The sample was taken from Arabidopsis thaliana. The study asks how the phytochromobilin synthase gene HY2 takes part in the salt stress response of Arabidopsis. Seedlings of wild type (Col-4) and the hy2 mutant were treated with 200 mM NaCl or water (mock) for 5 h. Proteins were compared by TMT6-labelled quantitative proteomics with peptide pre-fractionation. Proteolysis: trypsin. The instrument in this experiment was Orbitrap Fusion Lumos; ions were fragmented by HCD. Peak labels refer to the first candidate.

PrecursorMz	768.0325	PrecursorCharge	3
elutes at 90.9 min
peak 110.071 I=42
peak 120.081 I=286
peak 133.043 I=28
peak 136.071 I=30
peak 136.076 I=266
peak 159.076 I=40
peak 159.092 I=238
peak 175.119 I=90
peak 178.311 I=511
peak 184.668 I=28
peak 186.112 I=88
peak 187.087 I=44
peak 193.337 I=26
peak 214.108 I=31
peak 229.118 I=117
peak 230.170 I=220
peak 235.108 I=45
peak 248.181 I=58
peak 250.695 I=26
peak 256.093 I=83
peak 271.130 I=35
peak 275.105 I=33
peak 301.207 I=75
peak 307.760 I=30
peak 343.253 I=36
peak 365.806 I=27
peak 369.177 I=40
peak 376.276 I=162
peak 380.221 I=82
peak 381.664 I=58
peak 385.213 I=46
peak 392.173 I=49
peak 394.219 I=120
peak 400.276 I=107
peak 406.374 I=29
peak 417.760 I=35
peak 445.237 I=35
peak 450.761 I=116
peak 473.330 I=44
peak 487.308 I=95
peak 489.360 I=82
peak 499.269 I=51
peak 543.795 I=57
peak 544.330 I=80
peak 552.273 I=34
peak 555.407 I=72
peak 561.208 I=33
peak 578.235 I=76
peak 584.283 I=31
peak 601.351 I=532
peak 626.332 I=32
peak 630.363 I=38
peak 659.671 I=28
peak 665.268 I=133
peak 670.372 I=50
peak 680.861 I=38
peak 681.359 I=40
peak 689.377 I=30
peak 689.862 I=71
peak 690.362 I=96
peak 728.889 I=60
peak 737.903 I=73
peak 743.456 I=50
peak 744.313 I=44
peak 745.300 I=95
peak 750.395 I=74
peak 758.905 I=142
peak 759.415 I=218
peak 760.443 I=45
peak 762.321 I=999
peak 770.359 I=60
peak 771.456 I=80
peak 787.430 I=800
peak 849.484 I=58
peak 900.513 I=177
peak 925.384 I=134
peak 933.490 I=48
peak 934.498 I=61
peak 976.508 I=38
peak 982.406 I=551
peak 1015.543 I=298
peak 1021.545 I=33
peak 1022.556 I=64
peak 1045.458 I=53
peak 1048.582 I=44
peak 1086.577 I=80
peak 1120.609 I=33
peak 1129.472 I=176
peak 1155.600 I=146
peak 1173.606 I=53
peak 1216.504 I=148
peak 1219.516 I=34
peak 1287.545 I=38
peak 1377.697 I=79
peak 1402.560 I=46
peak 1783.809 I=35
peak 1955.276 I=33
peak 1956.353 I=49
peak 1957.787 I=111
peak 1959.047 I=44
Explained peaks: 175.119 = y1; 392.173 = y3; 578.235 = y5; 665.268 = y6; 762.321 = y7; 381.664 = y7(2+); 925.384 = y8; 982.406 = y9; 1129.472 = y10; 1216.504 = y11; 1287.545 = y12; 1402.560 = y13; 301.207 = b1; 400.276 = b2; 487.308 = b3; 544.330 = b4; 601.351 = b5; 787.430 = b6; 900.513 = b7; 1015.543 = b8; 1086.577 = b9; 1173.606 = b10; 1377.697 = b12; 561.208 = y5-NH3; 744.313 = y7-H2O; 745.300 = y7-NH3; 1155.600 = b10-H2O; 159.076 = AS internal; 229.118 = LD internal; 235.108 = SF internal; 120.081 = F immonium; 133.043 = C(cam) immonium; 136.076 = Y immonium; 159.092 = W immonium; 230.170 = intact tag
Ranked matches: {"(tmt)-AVSGGWLDASFGYPSGEC(cam)GR": "99%"}
Share of listed intensity explained: 61% | Cleavages seen: 17 of 19 | Measured neutral mass: 2301.076 Da | Order taken from the database: G16-E17, C18-G19